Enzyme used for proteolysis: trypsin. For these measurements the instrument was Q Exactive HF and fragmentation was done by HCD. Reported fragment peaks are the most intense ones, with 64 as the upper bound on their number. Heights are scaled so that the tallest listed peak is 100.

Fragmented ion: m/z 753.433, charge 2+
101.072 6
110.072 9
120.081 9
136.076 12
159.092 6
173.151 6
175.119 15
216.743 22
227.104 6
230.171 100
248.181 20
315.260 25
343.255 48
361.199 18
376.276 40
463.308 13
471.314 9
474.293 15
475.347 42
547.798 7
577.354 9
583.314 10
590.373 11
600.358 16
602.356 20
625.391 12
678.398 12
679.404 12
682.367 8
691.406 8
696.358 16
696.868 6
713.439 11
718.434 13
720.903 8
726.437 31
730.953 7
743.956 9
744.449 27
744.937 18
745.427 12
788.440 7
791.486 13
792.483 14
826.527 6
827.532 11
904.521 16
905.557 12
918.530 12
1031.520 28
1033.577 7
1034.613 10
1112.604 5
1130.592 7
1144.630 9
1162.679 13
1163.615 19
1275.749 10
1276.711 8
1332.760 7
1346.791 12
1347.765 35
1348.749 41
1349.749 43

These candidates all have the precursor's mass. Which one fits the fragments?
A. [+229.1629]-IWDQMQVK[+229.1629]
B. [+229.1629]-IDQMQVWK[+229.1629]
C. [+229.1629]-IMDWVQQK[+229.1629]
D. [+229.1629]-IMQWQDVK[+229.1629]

Option: D; peptide: [+229.1629]-IMQWQDVK[+229.1629]. Matched b and y ions per candidate: 6 for A, 4 for B, 5 for C and 12 for D.

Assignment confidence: 0.99
What each peak is: cleaved tag 230.17, b1 343.26, y2 475.35, y1 376.28, b6 1031.52, a1 315.26, b3 602.36, y7 1163.62, y5 904.52, b2 474.29, y4 718.43, y3 590.37, b4 788.44, b7 1130.59, imm. W 159.09, imm. Q 101.07
Likely also present: [+229.1629]-LQEILTNSK[+229.1629]/2 at m/z 752.46, with y2 463.31, b2 471.31, y3 577.35, b3 600.36, y4 678.40, b4 713.44, y5 791.49, b5 826.53